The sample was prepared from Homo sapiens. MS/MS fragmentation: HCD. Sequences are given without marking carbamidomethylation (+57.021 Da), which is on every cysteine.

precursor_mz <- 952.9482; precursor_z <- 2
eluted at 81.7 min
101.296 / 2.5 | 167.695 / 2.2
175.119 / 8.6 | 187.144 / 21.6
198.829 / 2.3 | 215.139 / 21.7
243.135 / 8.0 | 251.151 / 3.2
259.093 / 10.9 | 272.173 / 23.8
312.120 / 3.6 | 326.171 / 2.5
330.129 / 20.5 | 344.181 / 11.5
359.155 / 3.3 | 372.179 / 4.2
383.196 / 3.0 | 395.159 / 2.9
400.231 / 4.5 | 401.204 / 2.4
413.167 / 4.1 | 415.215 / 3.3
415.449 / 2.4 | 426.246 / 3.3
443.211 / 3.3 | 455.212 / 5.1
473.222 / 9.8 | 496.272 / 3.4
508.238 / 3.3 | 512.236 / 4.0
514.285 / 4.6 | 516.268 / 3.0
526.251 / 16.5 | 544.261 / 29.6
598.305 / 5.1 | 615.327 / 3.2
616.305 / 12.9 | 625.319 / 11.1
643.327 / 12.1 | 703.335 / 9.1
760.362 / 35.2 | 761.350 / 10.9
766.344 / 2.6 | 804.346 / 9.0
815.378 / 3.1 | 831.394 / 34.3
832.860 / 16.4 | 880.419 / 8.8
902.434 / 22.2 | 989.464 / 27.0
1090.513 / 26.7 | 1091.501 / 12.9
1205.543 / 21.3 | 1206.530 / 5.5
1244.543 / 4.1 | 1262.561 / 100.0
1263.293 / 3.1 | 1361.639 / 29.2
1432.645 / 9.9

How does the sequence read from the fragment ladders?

The precursor ion at m/z 952.9482 carries charge 2+, so its neutral mass is 1903.882 Da.

The y ladder begins at 19.018 (water plus a proton) and is read from the C-terminus:
y1 175.119: +156.101 = R
y2 272.173: +97.054 = P
y3 400.231: +128.058 = Q
y5 616.305: +216.074 = a gap that fits D + T, or E + S (order open)
y6 703.335: +87.030 = S
y7 760.362: +57.027 = G
y8 831.394: +71.032 = A
y9 902.434: +71.040 = A
y10 989.464: +87.030 = S
y11 1090.513: +101.049 = T
y12 1205.543: +115.030 = D
y13 1262.561: +57.018 = G
y14 1361.639: +99.078 = V
End of the y ladder to MH+: 543.25 = a gap (residues unknown)

b series, N-terminal residue first, counted from a proton (1.007):
b2 215.139: +214.132 = a gap that fits L/I + T (order open)
b3 344.181: +129.042 = E
b4 473.222: +129.041 = E
b5 544.261: +71.039 = A
b6 643.327: +99.066 = V
b8 815.378: +172.051 = a gap that fits D + G (order open)

Sequence with mass gaps: (214.132 Da)EEAVGDTSAAGS(216.074 Da)QPR.

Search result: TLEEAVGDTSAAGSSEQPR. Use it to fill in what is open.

- TL: calculated 214.132, observed 214.132
- SE: calculated 216.075, observed 216.074
Its calculated mass is 1903.876 Da, and the precursor gives 1903.882.

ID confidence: confident, 99%
Ion assignments: 175.119 = y1, 187.144 = a2, 215.139 = b2, 243.135 = LE internal, 259.093 = EE internal, 272.173 = y2, 312.120 = EEA-H2O internal, 326.171 = b3-H2O, 330.129 = EEA internal, 344.181 = b3, 372.179 = LEE internal, 400.231 = y3, 443.211 = y9-NH3++, 455.212 = b4-H2O, 473.222 = b4, 516.268 = a5, 526.251 = b5-H2O, 544.261 = b5, 616.305 = y5, 625.319 = b6-H2O, 643.327 = b6, 703.335 = y6, 760.362 = y7, 815.378 = b8, 831.394 = y8, 902.434 = y9, 989.464 = y10, 1090.513 = y11, 1205.543 = y12, 1244.543 = y13-H2O, 1262.561 = y13, 1361.639 = y14